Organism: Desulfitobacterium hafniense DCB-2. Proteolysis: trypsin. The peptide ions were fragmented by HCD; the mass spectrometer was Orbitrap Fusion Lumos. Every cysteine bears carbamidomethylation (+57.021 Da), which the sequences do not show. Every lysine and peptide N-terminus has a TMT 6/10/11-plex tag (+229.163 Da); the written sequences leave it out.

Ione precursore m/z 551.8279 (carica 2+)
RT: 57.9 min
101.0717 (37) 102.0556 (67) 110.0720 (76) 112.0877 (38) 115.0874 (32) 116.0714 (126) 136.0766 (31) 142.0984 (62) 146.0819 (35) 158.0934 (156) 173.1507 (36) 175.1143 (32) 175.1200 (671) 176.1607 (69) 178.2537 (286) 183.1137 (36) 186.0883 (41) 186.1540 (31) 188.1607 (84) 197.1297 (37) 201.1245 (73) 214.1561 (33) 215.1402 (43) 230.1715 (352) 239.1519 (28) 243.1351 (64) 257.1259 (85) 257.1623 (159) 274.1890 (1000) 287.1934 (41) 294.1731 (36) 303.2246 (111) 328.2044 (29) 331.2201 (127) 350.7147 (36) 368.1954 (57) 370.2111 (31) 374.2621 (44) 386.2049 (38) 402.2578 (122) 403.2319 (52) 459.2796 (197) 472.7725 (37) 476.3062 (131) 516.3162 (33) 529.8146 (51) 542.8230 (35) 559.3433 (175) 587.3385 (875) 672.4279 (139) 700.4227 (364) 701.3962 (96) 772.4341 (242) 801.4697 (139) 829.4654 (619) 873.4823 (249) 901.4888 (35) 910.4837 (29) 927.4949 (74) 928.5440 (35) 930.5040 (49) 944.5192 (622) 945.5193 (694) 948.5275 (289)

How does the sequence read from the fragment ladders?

The precursor appears at m/z 551.8279 with charge 2+; its neutral mass is 1101.641 Da.

y ladder, read from the C-terminal end, beginning with water plus a proton (19.018):
y1 175.1200: +156.1022 = R
y2 274.1890: +99.0690 = V
y3 403.2319: +129.0429 = E
y4 516.3162: +113.0843 = L/I
y6 701.3962: +185.0800 = a gap that could be A + N, or G + Q
y7 772.4341: +71.0379 = A
Last y ion to whole peptide (MH+): 330.21 = T with the terminal +229.16

From the N-terminus, the b series, with one proton (1.007) as its origin:
b1 331.2201: +330.2128 = T with the terminal +229.16
b2 402.2578: +71.0377 = A
b3 459.2796: +57.0218 = G
b4 587.3385: +128.0589 = Q
b5 700.4227: +113.0842 = L/I
b6 829.4654: +129.0427 = E
b7 928.5440: +99.0786 = V
Gap from the last b ion to MH+ - H2O: 156.09 = R

The assignment is TAGQIEVR, and calculation gives its mass as 1101.635 Da. The masses do not tell L from I, so that choice is not read from the ladders.

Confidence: 0.99
Identified fragments: [(274.1890, "y2"), (587.3385, "b4"), (175.1200, "y1"), (829.4654, "b6"), (700.4227, "b5"), (230.1715, "tag ion"), (772.4341, "y7"), (459.2796, "b3"), (559.3433, "a4"), (257.1623, "y2-NH3"), (158.0934, "y1-NH3"), (672.4279, "a5"), (801.4697, "a6"), (331.2201, "b1"), (402.2578, "b2"), (303.2246, "a1"), (701.3962, "y6"), (257.1259, "internal-AGQ"), (102.0556, "imm. E"), (243.1351, "internal-IE"), (403.2319, "y3"), (374.2621, "a2"), (215.1402, "internal-IE-CO"), (186.0883, "internal-GQ"), (112.0877, "imm. R-NH3"), (386.2049, "y3-NH3"), (101.0717, "imm. Q"), (542.8230, "p-H2O^2+"), (928.5440, "b7"), (516.3162, "y4"), (370.2111, "internal-AGQI")]